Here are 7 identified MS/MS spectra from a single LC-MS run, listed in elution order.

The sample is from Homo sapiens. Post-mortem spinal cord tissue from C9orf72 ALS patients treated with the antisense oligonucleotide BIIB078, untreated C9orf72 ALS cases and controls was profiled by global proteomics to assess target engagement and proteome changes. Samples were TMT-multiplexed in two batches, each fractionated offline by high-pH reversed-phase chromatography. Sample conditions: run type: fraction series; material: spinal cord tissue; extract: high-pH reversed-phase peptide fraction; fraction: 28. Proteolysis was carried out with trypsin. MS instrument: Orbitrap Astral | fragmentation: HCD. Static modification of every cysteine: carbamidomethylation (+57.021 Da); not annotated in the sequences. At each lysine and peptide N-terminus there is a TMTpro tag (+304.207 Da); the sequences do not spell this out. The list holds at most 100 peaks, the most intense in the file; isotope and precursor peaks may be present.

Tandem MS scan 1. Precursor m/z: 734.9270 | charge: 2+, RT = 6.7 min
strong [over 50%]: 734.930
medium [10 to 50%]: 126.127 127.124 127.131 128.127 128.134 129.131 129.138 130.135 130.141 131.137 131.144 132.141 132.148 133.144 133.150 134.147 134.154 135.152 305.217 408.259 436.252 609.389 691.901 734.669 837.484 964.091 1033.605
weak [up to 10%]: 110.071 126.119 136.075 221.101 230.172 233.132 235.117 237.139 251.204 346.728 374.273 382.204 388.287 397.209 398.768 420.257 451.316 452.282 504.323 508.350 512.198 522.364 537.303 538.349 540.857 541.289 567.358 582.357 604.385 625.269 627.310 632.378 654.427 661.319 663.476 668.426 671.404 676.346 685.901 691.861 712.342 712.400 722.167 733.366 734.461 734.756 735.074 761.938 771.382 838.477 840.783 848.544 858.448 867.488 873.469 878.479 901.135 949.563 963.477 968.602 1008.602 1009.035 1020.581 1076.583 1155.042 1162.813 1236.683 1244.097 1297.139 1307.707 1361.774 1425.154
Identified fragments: 126.119 -> reporter, 126.127 -> reporter, 127.124 -> reporter, 127.131 -> reporter, 128.127 -> reporter, 128.134 -> reporter, 129.131 -> reporter, 129.138 -> reporter, 130.135 -> reporter, 130.141 -> reporter, 131.137 -> reporter, 131.144 -> reporter, 132.141 -> reporter, 132.148 -> reporter, 133.144 -> reporter, 133.150 -> reporter, 134.147 -> reporter, 134.154 -> reporter, 135.152 -> reporter, 305.217 -> tag ion, 408.259 -> a1, 436.252 -> b1, 451.316 -> y1, 522.364 -> y2, 604.385 -> a3, 609.389 -> y3, 632.378 -> b3, 734.930 -> p++, 837.484 -> y5, 1033.605 -> y7
Putative peptide: MPVPMSAK
Certainty: 95%
Runners-up: none

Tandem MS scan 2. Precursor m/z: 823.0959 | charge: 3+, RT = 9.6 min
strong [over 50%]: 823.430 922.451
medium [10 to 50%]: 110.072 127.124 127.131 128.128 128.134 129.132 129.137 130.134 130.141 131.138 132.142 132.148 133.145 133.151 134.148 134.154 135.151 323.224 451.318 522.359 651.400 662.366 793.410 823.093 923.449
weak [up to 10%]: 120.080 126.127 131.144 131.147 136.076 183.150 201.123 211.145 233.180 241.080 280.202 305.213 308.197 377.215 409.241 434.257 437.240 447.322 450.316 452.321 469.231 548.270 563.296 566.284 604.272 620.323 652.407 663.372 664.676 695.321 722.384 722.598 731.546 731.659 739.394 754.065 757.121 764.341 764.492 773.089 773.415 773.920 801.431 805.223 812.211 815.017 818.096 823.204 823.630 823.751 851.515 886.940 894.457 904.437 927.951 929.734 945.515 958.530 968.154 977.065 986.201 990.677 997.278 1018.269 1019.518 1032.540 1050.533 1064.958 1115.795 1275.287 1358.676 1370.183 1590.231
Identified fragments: 126.127 -> reporter, 127.124 -> reporter, 127.131 -> reporter, 128.128 -> reporter, 128.134 -> reporter, 129.132 -> reporter, 129.137 -> reporter, 130.134 -> reporter, 130.141 -> reporter, 131.138 -> reporter, 131.144 -> reporter, 131.147 -> reporter, 132.142 -> reporter, 132.148 -> reporter, 133.145 -> reporter, 133.151 -> reporter, 134.148 -> reporter, 134.154 -> reporter, 135.151 -> reporter, 305.213 -> tag ion, 308.197 -> int PPL, 434.257 -> b1, 437.240 -> int EPPL, 451.318 -> y1, 452.321 -> y1 iso1, 469.231 -> int PLEE, 522.359 -> y2, 563.296 -> b2, 566.284 -> int PPLEE, 651.400 -> y3, 652.407 -> y3 iso1, 662.366 -> b3, 663.372 -> b3 iso1, 695.321 -> int PPLEEE, 764.492 -> y4, 793.410 -> b4, 823.093 -> p+++, 851.515 -> y5, 894.457 -> y13-H2O++, 904.437 -> b5-H2O, 922.451 -> b5, 923.449 -> b5 iso1, 1019.518 -> b6, 1358.676 -> b9
Putative peptide: EEVMEPPLEEESLEAK
Certainty: 99%
Runners-up: none

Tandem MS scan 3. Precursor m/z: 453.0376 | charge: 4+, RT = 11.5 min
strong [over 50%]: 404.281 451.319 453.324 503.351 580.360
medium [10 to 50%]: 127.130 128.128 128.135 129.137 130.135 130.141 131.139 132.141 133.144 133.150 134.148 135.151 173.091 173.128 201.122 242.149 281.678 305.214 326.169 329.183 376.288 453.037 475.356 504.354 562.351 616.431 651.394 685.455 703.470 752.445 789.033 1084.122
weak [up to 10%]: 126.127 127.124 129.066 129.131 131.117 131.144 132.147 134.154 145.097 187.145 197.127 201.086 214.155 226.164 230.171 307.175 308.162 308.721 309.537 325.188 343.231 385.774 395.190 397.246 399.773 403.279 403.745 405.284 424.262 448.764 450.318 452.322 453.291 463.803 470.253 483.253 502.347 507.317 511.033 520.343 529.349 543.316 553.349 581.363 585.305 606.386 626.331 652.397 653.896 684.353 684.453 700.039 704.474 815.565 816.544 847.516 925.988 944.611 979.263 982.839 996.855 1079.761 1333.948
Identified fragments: 126.127 -> reporter, 127.124 -> reporter, 127.130 -> reporter, 128.128 -> reporter, 128.135 -> reporter, 129.131 -> reporter, 129.137 -> reporter, 130.135 -> reporter, 130.141 -> reporter, 131.139 -> reporter, 131.144 -> reporter, 132.141 -> reporter, 132.147 -> reporter, 133.144 -> reporter, 133.150 -> reporter, 134.148 -> reporter, 134.154 -> reporter, 135.151 -> reporter, 145.097 -> int TA-CO, 173.091 -> int TA, 173.128 -> int IS-CO, 201.086 -> int AE, 201.122 -> int IS, 214.155 -> int LQ-CO, 226.164 -> y1++, 242.149 -> int LQ, 281.678 -> y2-H2O++, 305.214 -> tag ion, 329.183 -> int SLQ, 376.288 -> a1, 404.281 -> b1, 405.284 -> b1 iso1, 424.262 -> y5-H2O++, 451.319 -> y1, 452.322 -> y1 iso1, 453.037 -> p++++, 453.291 -> p++++ iso1, 475.356 -> a2, 503.351 -> b2, 504.354 -> b2 iso1, 562.351 -> y2-H2O, 580.360 -> y2, 581.363 -> y2 iso1, 616.431 -> b3, 651.394 -> y3, 652.397 -> y3 iso1, 653.896 -> y9++, 685.455 -> b4-H2O, 703.470 -> b4, 704.474 -> b4 iso1, 752.445 -> y4, 816.544 -> b5, 847.516 -> y5-H2O, 944.611 -> b6
Putative peptide: VVISLQLTAEK
Certainty: 99%
Runners-up: none

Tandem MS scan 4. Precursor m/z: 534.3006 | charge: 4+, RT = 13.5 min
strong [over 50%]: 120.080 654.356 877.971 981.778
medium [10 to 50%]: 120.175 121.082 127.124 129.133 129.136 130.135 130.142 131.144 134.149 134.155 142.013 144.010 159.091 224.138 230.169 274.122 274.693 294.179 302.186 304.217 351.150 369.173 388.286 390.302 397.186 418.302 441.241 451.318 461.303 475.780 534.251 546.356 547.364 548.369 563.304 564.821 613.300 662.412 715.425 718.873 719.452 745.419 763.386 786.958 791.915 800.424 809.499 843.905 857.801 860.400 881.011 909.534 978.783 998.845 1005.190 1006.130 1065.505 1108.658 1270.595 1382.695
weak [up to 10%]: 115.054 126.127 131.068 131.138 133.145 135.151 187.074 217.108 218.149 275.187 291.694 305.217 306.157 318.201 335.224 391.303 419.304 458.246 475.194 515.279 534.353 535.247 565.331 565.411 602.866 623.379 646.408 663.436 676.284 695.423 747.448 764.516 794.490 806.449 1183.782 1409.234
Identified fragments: 120.080 -> Imm-F, 121.082 -> Imm-F iso1, 126.127 -> reporter, 127.124 -> reporter, 129.133 -> reporter, 129.136 -> reporter, 130.135 -> reporter, 130.142 -> reporter, 131.138 -> reporter, 131.144 -> reporter, 133.145 -> reporter, 134.149 -> reporter, 134.155 -> reporter, 135.151 -> reporter, 274.693 -> y2++, 305.217 -> tag ion, 390.302 -> a1, 391.303 -> a1 iso1, 418.302 -> b1, 419.304 -> b1 iso1, 451.318 -> y1, 548.369 -> y2, 646.408 -> b3, 662.412 -> y3, 806.449 -> b4, 809.499 -> y4
Putative peptide: IIDCAFTVTFNPK
Certainty: 99%
Runners-up: none

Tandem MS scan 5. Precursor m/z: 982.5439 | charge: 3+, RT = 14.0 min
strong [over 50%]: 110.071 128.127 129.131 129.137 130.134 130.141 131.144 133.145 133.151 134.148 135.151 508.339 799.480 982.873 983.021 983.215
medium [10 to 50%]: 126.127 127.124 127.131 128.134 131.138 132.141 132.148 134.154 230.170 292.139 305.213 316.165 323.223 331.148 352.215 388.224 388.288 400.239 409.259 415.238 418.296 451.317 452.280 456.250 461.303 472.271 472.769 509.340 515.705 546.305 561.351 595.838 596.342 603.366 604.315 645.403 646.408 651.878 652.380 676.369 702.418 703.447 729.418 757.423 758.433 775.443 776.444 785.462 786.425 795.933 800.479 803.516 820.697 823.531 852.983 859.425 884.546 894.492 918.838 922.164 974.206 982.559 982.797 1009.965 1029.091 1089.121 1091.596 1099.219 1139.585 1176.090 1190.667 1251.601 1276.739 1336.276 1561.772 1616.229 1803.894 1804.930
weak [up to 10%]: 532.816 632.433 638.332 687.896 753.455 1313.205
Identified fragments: 110.071 -> Imm-H, 126.127 -> reporter, 127.124 -> reporter, 127.131 -> reporter, 128.127 -> reporter, 128.134 -> reporter, 129.131 -> reporter, 129.137 -> reporter, 130.134 -> reporter, 130.141 -> reporter, 131.138 -> reporter, 131.144 -> reporter, 132.141 -> reporter, 132.148 -> reporter, 133.145 -> reporter, 133.151 -> reporter, 134.148 -> reporter, 134.154 -> reporter, 135.151 -> reporter, 292.139 -> int PGH, 305.213 -> tag ion, 316.165 -> int PAF, 388.224 -> b4++, 400.239 -> y5++, 451.317 -> y1, 452.280 -> b1, 472.271 -> b6++, 472.769 -> b6++ iso1, 508.339 -> y2, 509.340 -> y2 iso1, 561.351 -> a2, 645.403 -> y3, 646.408 -> y3 iso1, 651.878 -> b9++, 652.380 -> b9++ iso1, 676.369 -> b3, 702.418 -> y4, 757.423 -> b4-H2O, 775.443 -> b4, 776.444 -> b4 iso1, 786.425 -> b12-H2O++, 799.480 -> y5, 800.479 -> y5 iso1
Putative peptide: FHSVPAFVLATDLMVDVPGHGK
Certainty: 99%
Runners-up: none

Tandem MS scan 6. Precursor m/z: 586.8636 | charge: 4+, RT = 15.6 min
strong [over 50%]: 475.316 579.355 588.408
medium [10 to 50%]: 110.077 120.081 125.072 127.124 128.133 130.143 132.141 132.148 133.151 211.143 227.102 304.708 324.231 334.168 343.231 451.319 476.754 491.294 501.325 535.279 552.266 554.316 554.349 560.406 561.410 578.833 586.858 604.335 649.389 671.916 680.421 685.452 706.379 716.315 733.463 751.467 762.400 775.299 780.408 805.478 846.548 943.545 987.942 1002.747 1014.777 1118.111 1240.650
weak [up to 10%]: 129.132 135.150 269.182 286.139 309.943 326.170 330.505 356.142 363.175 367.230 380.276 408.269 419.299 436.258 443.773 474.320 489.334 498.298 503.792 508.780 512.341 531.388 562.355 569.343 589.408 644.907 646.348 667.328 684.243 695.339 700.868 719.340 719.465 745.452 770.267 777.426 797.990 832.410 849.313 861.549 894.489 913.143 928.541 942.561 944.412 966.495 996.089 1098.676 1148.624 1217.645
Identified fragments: 127.124 -> reporter, 128.133 -> reporter, 129.132 -> reporter, 130.143 -> reporter, 132.141 -> reporter, 132.148 -> reporter, 133.151 -> reporter, 135.150 -> reporter, 356.142 -> int PEE, 367.230 -> y4-H2O++, 451.319 -> y1, 475.316 -> b2, 560.406 -> a3, 562.355 -> y2-NH3, 586.858 -> p++++, 644.907 -> y9++, 667.328 -> int PEELTP, 680.421 -> y3, 685.452 -> b4, 751.467 -> y4, 943.545 -> b6
Putative peptide: GLLPEELTPLILATQK
Certainty: 90%
Runners-up: none

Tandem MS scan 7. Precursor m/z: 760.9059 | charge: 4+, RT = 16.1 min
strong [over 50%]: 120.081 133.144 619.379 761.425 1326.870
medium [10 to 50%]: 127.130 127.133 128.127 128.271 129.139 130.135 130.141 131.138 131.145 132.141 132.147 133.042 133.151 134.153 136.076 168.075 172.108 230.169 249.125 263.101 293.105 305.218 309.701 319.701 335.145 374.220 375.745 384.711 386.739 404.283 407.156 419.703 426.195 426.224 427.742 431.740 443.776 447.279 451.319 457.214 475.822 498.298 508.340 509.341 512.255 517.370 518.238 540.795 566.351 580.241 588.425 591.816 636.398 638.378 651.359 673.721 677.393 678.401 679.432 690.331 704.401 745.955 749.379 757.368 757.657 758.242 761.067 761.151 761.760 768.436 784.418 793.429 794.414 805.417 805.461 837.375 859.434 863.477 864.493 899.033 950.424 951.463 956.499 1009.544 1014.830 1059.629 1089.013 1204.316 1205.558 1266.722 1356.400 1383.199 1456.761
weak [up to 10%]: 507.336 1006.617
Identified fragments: 120.081 -> Imm-F, 127.130 -> reporter, 127.133 -> reporter, 128.127 -> reporter, 129.139 -> reporter, 130.135 -> reporter, 130.141 -> reporter, 131.138 -> reporter, 131.145 -> reporter, 132.141 -> reporter, 132.147 -> reporter, 133.042 -> Imm-C(cam), 133.144 -> reporter, 133.151 -> reporter, 134.153 -> reporter, 136.076 -> Imm-Y, 404.283 -> b1, 451.319 -> y1, 508.340 -> y2, 509.341 -> y2 iso1, 517.370 -> b2, 580.241 -> int PGFYD, 636.398 -> y3, 677.393 -> b3, 784.418 -> y12-H2O++, 793.429 -> y12++, 805.461 -> b4, 1006.617 -> y7, 1009.544 -> b6
Putative peptide: VLCQGFAFDIPGFYDSGLLQGK
Certainty: 90%
Runners-up: none